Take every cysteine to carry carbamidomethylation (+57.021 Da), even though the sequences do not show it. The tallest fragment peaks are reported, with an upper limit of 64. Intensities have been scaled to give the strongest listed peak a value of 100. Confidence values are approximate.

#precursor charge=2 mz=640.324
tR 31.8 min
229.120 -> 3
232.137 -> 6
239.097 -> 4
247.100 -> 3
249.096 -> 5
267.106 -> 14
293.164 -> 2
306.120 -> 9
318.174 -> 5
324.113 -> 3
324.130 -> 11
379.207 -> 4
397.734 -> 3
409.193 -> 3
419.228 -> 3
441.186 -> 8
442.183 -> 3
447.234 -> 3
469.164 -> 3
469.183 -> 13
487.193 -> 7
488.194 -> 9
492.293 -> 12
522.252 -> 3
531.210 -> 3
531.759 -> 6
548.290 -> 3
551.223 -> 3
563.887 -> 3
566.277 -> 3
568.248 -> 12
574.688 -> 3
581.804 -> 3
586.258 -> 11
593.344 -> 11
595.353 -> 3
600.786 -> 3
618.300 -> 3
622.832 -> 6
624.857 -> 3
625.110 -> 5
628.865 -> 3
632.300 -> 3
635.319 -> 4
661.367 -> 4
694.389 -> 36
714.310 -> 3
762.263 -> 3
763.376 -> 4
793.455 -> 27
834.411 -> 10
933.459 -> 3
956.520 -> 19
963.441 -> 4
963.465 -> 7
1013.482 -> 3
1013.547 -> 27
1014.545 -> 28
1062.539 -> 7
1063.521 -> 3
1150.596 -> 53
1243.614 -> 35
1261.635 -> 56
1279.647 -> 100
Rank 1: EHGYVTTIFGR
Reliability: confident
Modifications: none; Formula: C58H86N16O17; Monoisotopic mass: 1278.6357 Da; Matched intensity: 62%; Bond coverage: 9 of 10; From protein: DNA polymerase I (polA, A0A0H3CCK5); Position in protein: 842-852; Precursor neutral mass: 1278.633 Da
Annotated peaks:
232.137,y2+
379.207,y3+
492.293,y4+
593.344,y5+
694.389,y6+
793.455,y7+
956.520,y8+
1013.547,y9+
1150.596,y10+
267.106,b2+
324.130,b3+
487.193,b4+
586.258,b5+
249.096,b2-H2O+
306.120,b3-H2O+
469.183,b4-H2O+
568.248,b5-H2O+
1279.647,p+
419.228,int TIFG
1014.545,y9+ isotope

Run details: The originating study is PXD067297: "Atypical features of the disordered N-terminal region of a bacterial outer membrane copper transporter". The sample was prepared from Caulobacter vibrioides NA1000. Sample conditions: strain: NA1000; medium: PYE. The protease here was trypsin. Data acquired on timsTOF Pro.